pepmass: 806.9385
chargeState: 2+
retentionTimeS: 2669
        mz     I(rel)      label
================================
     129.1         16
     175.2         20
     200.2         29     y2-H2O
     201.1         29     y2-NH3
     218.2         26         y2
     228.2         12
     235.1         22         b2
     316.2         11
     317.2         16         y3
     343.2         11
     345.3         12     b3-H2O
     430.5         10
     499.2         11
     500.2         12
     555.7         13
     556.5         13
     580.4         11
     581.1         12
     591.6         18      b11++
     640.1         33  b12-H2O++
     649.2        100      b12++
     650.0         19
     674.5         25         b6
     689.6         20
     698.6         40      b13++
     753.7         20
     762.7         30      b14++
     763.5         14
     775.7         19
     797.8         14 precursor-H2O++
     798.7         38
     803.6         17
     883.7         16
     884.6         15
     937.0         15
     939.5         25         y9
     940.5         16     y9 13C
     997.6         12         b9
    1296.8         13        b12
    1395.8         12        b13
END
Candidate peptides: {"HPKTPLPPELADVQA": "99%"}
Elemental formula: C73H117N19O22
Monoisotopic mass: 1611.8621 Da
Error: +0.2 ppm
Intensity explained: 58%
Bonds covered: 7 of 14
Protein match: Zinc finger protein 706 (Znf706, Q9D115)
Residues: 62-76
Species: Mus musculus
Measured neutral mass: 1611.862 Da
Residues the ladder does not order: H1-P2, K3-L6, P7-E9, L10-A11

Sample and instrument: Material from Mus musculus was analysed. Digestion: trypsin. How were the spectra acquired? On Orbitrap Fusion, using HCD. Fragment tolerance: 0.5 m/z.